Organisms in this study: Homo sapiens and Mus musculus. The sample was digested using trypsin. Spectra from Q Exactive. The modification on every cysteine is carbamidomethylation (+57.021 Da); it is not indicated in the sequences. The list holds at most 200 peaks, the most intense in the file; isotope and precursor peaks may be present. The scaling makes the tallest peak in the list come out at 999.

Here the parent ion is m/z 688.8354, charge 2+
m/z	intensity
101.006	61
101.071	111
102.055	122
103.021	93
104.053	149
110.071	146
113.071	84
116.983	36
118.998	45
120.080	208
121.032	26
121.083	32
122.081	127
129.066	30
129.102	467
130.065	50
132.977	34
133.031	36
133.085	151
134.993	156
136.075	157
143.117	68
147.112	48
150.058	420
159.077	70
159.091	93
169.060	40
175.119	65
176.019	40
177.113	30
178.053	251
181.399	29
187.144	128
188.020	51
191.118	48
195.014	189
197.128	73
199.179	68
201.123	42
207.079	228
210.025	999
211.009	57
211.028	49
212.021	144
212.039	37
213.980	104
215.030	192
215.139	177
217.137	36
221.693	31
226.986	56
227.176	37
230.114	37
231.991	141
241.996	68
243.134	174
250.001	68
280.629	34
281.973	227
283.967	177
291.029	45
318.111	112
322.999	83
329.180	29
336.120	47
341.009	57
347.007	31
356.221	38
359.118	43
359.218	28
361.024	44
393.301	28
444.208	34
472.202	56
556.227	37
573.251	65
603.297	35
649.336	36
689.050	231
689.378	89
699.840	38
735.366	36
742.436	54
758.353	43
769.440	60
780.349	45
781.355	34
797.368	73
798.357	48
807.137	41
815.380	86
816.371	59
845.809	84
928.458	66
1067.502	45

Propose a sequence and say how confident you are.
TLNDELEIIEGM - near certain

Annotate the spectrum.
{"150.058": "y1", "207.079": "y2", "336.120": "y3", "215.139": "b2", "329.180": "b3", "444.208": "b4", "573.251": "b5", "815.380": "b7", "928.458": "b8", "318.111": "y3-H2O", "197.128": "b2-H2O", "556.227": "b5-NH3", "797.368": "b7-H2O", "187.144": "a2", "359.118": "int NDE", "472.202": "int LNDE", "102.055": "immonium E", "104.053": "immonium M"}

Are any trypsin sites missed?
No site was missed.

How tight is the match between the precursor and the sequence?
The error is +1.6 ppm, given a calculated m/z of 688.8343.

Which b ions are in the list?
b2, b3, b4, b5, b7 and b8.